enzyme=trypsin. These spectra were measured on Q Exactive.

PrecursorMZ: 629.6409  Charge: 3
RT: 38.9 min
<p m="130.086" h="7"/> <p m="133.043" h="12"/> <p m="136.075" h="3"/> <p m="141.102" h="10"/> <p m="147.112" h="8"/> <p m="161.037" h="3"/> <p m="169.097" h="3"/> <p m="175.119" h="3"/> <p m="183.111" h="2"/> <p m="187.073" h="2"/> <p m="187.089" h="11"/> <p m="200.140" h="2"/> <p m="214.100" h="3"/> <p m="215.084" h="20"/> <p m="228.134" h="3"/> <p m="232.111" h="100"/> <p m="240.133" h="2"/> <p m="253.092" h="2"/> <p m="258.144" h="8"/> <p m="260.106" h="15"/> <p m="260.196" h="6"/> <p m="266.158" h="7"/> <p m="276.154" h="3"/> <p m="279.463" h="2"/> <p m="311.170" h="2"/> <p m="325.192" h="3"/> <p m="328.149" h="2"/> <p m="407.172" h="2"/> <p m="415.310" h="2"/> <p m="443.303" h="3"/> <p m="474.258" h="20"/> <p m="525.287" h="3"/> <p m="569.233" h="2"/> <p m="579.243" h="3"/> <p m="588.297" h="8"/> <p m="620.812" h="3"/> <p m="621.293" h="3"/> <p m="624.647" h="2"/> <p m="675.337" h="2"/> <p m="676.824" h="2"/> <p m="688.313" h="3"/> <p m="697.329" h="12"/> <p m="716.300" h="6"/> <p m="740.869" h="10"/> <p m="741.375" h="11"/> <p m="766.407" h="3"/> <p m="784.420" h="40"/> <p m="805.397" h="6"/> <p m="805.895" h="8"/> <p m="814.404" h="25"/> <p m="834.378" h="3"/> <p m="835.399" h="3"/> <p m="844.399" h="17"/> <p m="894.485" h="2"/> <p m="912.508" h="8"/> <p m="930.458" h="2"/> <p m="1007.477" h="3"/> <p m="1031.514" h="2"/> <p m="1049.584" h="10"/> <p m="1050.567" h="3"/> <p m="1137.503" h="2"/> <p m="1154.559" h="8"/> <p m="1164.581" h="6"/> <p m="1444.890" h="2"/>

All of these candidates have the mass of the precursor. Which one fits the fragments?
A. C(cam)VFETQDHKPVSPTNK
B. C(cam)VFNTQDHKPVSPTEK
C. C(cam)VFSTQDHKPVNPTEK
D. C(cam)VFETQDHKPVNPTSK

C(cam)VFSTQDHKPVNPTEK, labeled C. b and y ions that find a matching peak: 5 for A, 7 for B, 13 for C and 5 for D.

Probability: 0.99
Annotation: 130.086 [y1-NH3+], 133.043 [a1+], 147.112 [y1+], 232.111 [a2+], 253.092 [int. DH], 258.144 [y2-H2O+], 260.106 [b2+], 266.158 [int. HK], 276.154 [y2+], 311.170 [int. PVN], 328.149 [int. PTE], 407.172 [b3+], 474.258 [y4+], 525.287 [y9++], 588.297 [y5+], 740.869 [y13++], 741.375 [y13++ M+1], 766.407 [y7-H2O+], 784.420 [y7+], 805.397 [y14-H2O++], 805.895 [y14-NH3++], 814.404 [y14++], 912.508 [y8+], 1049.584 [y9+], 1164.581 [y10+]